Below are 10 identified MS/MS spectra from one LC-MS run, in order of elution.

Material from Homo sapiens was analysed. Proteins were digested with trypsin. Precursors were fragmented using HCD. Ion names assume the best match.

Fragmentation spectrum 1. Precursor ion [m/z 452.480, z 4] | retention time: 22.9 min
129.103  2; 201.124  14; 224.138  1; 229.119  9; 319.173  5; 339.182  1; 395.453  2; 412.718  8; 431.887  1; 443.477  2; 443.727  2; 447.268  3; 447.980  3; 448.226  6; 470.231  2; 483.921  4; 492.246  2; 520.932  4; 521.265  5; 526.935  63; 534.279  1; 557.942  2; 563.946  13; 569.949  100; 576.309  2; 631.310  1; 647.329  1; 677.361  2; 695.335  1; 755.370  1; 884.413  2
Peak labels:
569.949  y14+++
526.935  y13+++
201.124  a2
229.119  b2
412.718  y7++
448.226  precursor-NH3++++
319.173  y3
483.921  y12+++
447.268  y4
447.980  precursor-H2O++++
576.309  y5
470.231  y8++
492.246  b8++
677.361  y6
395.453  y13++++
647.329  y11++
431.887  y11+++
534.279  y9++
224.138  y4++
339.182  y6++
Best candidate: VEERPEKDFTEKGSR (prob. 0.99)
Mods: none | From protein: Leucine-rich repeat flightless-interacting protein 1 (LRRFIP1, Q32MZ4) | Precursor neutral mass: 1805.891 Da

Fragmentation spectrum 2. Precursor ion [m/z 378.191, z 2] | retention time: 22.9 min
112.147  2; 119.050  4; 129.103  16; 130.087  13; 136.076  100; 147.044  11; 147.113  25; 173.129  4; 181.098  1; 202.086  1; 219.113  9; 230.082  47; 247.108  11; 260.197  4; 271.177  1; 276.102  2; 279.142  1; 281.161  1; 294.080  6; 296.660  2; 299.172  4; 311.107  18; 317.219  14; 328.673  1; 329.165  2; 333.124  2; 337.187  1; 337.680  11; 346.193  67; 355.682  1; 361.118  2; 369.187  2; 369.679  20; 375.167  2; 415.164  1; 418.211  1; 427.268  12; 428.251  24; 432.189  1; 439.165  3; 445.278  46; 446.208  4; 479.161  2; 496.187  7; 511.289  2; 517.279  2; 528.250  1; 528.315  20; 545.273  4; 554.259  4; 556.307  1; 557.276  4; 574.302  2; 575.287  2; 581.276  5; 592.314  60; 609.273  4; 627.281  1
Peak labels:
136.076  imm(Y)
346.193  precursor-CH4SO++
592.314  y5
445.278  y4
147.113  y1
428.251  y4-NH3
369.679  precursor-NH3++
528.315  y5-CH4SO
311.107  b2
129.103  y1-H2O
317.219  y3
130.087  y1-NH3
427.268  y4-H2O
247.108  b2-CH4SO
496.187  b4
581.276  a5
545.273  b5-CH4SO
299.172  internal QGL
609.273  b5
260.197  y2
446.208  internal M(ox)QGL
439.165  b3
575.287  y5-NH3
333.124  internal M(ox)QG
296.660  y5++
369.187  precursor-H2O++
276.102  internal M(ox)Q
479.161  b4-NH3
375.167  b3-CH4SO
432.189  b4-CH4SO
Best candidate: YM(ox)QGLK (prob. 0.99)
Mods: oxidation on M2 | Precursor neutral mass: 754.367 Da

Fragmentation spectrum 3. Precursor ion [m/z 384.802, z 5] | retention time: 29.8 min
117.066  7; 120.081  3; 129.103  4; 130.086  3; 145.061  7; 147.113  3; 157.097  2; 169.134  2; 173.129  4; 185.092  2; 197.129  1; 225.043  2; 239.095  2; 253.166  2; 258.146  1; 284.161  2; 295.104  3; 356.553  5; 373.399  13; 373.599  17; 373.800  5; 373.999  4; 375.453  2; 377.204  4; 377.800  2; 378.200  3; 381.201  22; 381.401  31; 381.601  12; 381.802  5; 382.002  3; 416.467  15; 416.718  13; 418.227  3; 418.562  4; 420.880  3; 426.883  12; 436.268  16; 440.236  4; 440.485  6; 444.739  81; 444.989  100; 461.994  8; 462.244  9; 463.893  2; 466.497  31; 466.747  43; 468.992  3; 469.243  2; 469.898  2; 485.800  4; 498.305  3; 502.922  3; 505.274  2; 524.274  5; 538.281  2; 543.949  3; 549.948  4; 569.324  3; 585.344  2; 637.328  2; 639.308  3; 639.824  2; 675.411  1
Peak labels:
381.401  precursor-NH3^5
381.201  precursor-H2O^5
373.599  y15^5 iso1
373.399  y15^5
426.883  y10+++
381.601  precursor-NH3^5 iso1
145.061  b2
117.066  a2
373.800  y15^5 iso2
524.274  y4
381.802  precursor-NH3^5 iso2
377.204  y3
129.103  y1-H2O
373.999  y15^5 iso3
502.922  y12+++
382.002  precursor-NH3^5 iso3
147.113  y1
639.308  y5
130.086  y1-NH3
120.081  imm(F)
469.898  y11+++
639.824  y10++
258.146  b3
Best candidate: GSLRVEERPEKDFTEK (prob. 0.99)
Mods: none | From protein: Leucine-rich repeat flightless-interacting protein 1 (LRRFIP1, Q32MZ4) | Precursor neutral mass: 1918.974 Da

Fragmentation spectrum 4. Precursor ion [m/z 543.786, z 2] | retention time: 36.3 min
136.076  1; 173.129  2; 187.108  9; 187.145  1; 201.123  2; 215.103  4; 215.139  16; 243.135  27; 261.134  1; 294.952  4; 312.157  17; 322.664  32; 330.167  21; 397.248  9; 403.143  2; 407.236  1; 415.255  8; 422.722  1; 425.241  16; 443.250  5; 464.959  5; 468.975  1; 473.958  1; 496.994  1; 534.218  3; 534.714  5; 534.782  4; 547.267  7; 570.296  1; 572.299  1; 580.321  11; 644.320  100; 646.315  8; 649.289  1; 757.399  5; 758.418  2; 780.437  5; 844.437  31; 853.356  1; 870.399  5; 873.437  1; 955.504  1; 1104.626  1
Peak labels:
644.320  y5
322.664  y5++
844.437  y7
243.135  b2
330.167  b3
312.157  b3-H2O
215.139  a2
425.241  b4-H2O
580.321  y5-CH4SO
415.255  a4
547.267  y4
780.437  y7-CH4SO
757.399  y6
443.250  b4
534.782  precursor-H2O++
173.129  internal SL-CO
201.123  internal SL
422.722  y7++
Best candidate: LESLPPQM(ox)R (prob. 0.98)
Mods: oxidation on M8 | From protein: Protein flightless-1 homolog (FLII, Q13045) | Precursor neutral mass: 1085.557 Da

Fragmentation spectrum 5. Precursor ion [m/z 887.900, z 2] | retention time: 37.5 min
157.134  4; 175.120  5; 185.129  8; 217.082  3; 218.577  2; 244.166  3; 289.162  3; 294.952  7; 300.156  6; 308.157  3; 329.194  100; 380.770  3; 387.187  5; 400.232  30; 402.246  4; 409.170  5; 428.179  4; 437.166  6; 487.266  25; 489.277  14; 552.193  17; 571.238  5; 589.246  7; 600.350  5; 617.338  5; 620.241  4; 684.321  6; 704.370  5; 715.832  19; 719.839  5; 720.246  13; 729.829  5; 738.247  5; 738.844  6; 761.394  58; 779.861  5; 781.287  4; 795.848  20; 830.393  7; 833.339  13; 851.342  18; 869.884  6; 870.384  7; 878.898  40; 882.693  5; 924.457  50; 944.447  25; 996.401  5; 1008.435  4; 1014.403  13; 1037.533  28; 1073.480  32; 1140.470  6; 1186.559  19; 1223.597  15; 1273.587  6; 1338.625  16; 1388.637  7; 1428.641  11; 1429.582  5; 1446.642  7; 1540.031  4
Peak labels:
329.194  y3
878.898  precursor-H2O++
1073.480  y10
400.232  y4
944.447  y9
487.266  y5
795.848  y15++
1186.559  y11
1428.641  b14-H2O
185.129  b2
1388.637  y13
830.393  y8
589.246  b6
1446.642  b14
1273.587  y12
300.156  b3
684.321  b7-H2O
1429.582  b14-NH3
571.238  b6-H2O
600.350  y6
175.120  y1
729.829  y14-NH3++
387.187  b4
157.134  a2
Best candidate: ALDSN(deam)SLENDDLSAPGR (prob. 0.90)
Mods: deamidation on N5 | From protein: Leucine-rich repeat flightless-interacting protein 1 (LRRFIP1, Q32MZ4) | Precursor neutral mass: 1773.785 Da

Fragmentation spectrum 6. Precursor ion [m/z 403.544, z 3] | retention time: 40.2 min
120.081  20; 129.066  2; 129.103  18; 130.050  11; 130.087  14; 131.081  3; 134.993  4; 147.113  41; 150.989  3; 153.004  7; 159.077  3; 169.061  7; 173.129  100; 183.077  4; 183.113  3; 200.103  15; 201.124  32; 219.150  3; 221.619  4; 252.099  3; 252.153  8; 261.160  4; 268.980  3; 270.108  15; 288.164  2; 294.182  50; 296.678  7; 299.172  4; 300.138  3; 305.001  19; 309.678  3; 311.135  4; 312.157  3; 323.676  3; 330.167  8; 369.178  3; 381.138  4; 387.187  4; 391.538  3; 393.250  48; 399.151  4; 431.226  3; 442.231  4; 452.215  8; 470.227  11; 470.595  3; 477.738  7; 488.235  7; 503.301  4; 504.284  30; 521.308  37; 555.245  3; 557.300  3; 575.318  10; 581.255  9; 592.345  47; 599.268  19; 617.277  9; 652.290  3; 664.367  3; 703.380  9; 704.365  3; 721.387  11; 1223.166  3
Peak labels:
173.129  a2
294.182  y2
393.250  y3
592.345  y5
147.113  y1
521.308  y4
201.124  b2
504.284  y4-NH3
120.081  imm(F)
599.268  b6-H2O
129.103  y1-H2O
200.103  internal AQ
130.087  y1-NH3
721.387  y6
470.227  b5-H2O
575.318  y5-NH3
617.277  b6
703.380  y6-H2O
330.167  b3
488.235  b5
296.678  y5++
299.172  internal AQV
503.301  y4-H2O
261.160  y4++
387.187  b4
312.157  b3-H2O
369.178  b4-H2O
183.113  b2-H2O
431.226  y8-H2O++
159.077  internal GT
704.365  y6-NH3
131.081  internal GT-CO
288.164  y5-NH3++
Best candidate: SLEGTEAQVFK (prob. 0.99)
Mods: none | From protein: Protein flightless-1 homolog (FLII, Q13045) | Precursor neutral mass: 1207.610 Da

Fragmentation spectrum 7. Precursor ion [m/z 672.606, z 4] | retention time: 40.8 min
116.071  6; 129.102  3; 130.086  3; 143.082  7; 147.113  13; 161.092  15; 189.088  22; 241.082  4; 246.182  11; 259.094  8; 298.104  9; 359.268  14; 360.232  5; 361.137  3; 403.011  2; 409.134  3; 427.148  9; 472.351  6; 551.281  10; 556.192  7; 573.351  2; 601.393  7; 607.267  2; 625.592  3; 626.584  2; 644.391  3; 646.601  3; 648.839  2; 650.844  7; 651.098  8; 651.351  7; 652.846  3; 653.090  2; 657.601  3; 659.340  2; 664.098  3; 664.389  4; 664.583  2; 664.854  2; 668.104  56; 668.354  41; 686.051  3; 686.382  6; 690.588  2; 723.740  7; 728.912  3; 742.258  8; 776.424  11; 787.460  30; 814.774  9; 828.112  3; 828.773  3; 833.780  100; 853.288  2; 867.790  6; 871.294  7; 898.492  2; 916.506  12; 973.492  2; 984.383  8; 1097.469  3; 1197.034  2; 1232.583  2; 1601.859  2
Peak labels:
833.780  y24+++
668.104  precursor-H2O++++
668.354  precursor-NH3++++
189.088  b2
161.092  a2
776.424  y22+++
814.774  y23+++
651.098  y25++++ iso1
723.740  y20+++
651.351  y25++++ iso2
650.844  y25++++
686.382  y19+++ iso1
360.232  y3
664.389  y12++
644.391  y6
686.051  y19+++
361.137  b4
728.912  y13++
573.351  y5
Best candidate: STGDGTLGRASEVEVKN(deam)EIVANVGKR (prob. 0.90)
Mods: deamidation on N17 | From protein: Leucine-rich repeat flightless-interacting protein 1 (LRRFIP1, Q32MZ4) | Precursor neutral mass: 2686.395 Da

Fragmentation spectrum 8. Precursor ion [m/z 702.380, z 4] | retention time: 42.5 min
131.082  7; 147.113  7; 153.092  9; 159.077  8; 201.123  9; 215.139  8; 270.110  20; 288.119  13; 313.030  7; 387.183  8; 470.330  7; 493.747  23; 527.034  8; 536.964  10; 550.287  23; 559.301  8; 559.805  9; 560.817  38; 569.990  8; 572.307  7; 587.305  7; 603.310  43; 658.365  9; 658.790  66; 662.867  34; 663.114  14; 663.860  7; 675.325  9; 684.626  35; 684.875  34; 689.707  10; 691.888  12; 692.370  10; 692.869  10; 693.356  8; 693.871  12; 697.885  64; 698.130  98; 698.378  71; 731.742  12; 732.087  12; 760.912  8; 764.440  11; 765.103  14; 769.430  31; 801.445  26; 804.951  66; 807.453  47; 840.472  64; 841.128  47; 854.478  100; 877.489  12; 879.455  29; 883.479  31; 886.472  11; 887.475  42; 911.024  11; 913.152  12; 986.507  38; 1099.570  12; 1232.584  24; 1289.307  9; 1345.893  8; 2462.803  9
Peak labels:
854.478  y7
698.130  precursor-NH3++++
698.378  precursor-NH3++++ iso1
804.951  y14++
840.472  y22+++
697.885  precursor-H2O++++
807.453  y21+++
887.475  b24+++
684.626  y24++++
684.875  y24++++ iso1
662.867  y11++
769.430  y13++
883.479  y23+++
493.747  b9++
550.287  b10++
270.110  b3-H2O
288.119  b3
1099.570  b10
911.024  y16++
764.440  y20+++
692.869  b13++ iso1
692.370  b13++
536.964  y14+++
159.077  b2
760.912  y13-NH3++
569.990  y15+++
387.183  b4
147.113  y1
131.082  a2
Best candidate: ASEVEVKNEIVANVGKREILHNTEK (prob. 0.99)
Mods: none | From protein: Leucine-rich repeat flightless-interacting protein 1 (LRRFIP1, Q32MZ4) | Precursor neutral mass: 2805.491 Da

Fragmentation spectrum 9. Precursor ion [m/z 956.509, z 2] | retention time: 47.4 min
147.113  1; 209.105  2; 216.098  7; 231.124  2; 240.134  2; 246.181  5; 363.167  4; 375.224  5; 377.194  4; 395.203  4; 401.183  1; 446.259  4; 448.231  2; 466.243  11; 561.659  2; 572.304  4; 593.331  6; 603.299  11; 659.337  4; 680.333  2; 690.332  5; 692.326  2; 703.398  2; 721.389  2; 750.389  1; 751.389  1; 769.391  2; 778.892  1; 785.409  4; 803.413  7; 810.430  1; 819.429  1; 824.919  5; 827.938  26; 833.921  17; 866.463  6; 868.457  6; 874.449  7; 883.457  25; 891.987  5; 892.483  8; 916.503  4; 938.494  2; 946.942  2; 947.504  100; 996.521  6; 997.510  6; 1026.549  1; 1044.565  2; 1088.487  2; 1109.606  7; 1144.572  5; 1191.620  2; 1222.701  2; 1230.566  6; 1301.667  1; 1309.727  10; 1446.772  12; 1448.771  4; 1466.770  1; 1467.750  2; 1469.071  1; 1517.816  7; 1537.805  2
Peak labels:
947.504  precursor-H2O++
827.938  y14++
883.457  b15++
833.921  b14++
1446.772  y12
466.243  b4
603.299  b5
1309.727  y11
892.483  y15++ iso1
1109.606  y9
1517.816  y13
874.449  b15-H2O++
803.413  b7
868.457  y7
996.521  y8
593.331  y5
246.181  y2
891.987  y15++
375.224  y3
824.919  b14-H2O++
690.332  b6
916.503  b8
377.194  b3-H2O
785.409  b7-H2O
395.203  b3
446.259  y4
240.134  b2-H2O
1044.565  b9
721.389  y6
769.391  b13++
1222.701  y10
209.105  internal HA
448.231  b4-H2O
1191.620  b10
1537.805  b13
1301.667  b11-H2O
1466.770  b12
819.429  y14-NH3++
1026.549  b9-H2O
147.113  y1
Best candidate: EKHAHSILQFQFAEVK (prob. 0.99)
Mods: none | From protein: Leucine-rich repeat flightless-interacting protein 1 (LRRFIP1, Q32MZ4) | Precursor neutral mass: 1911.003 Da

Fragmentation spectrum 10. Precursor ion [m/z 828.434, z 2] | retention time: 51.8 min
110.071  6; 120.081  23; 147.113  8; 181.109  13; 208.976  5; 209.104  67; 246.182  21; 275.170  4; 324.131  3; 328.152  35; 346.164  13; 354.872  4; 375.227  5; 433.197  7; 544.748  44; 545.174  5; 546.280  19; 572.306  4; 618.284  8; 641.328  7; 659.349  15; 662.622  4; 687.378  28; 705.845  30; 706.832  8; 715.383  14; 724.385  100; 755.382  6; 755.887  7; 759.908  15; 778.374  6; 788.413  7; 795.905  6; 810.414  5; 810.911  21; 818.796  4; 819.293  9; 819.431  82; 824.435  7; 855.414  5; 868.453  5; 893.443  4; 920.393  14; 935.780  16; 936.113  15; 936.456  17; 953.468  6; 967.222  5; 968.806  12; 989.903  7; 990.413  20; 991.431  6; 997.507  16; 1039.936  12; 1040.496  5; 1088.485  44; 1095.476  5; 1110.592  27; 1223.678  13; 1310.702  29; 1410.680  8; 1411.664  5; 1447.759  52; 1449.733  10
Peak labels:
724.385  y12++
819.431  precursor-H2O++
209.104  b2
1447.759  y12
328.152  b3-H2O
705.845  b12++
1310.702  y11
1110.592  y9
120.081  imm(F)
246.182  y2
546.280  b5
997.507  y8
759.908  y13++
715.383  y12-H2O++
181.109  a2
346.164  b3
1223.678  y10
1410.680  b12
147.113  y1
788.413  b7
433.197  b4
641.328  b11++
755.887  b13++ iso1
755.382  b13++
110.071  imm(H)
868.453  y7
375.227  y3
Best candidate: HAHSILQ(deam)FQFAEVK (prob. 0.99)
Mods: deamidation on Q7 | From protein: Leucine-rich repeat flightless-interacting protein 1 (LRRFIP1, Q32MZ4) | Precursor neutral mass: 1654.853 Da